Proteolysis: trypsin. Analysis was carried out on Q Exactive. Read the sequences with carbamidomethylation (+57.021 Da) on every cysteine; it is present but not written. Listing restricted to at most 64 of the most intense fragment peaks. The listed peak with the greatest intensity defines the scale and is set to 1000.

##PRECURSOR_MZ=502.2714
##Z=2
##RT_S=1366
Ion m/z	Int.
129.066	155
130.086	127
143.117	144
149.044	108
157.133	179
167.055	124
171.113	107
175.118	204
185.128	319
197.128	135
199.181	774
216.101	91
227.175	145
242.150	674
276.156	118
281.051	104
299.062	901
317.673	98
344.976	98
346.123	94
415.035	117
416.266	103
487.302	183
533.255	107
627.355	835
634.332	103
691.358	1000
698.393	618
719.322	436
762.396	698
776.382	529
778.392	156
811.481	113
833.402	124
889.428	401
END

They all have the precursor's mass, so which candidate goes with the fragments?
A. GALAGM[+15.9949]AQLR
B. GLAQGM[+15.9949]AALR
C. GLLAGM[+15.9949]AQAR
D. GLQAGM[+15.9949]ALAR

A (GALAGM[+15.9949]AQLR). The b and y ion matches total 9 for A, 6 for B, 2 for C and 4 for D.

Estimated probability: 99%
Peak assignments: 175.12: y1; 416.27: y3; 487.30: y4; 634.33: y5; 317.67: y5++; 691.36: y6; 762.40: y7; 129.07: b2; 242.15: b3; 627.36: y6-CH4SO; 698.39: y7-CH4SO; 811.48: y8-CH4SO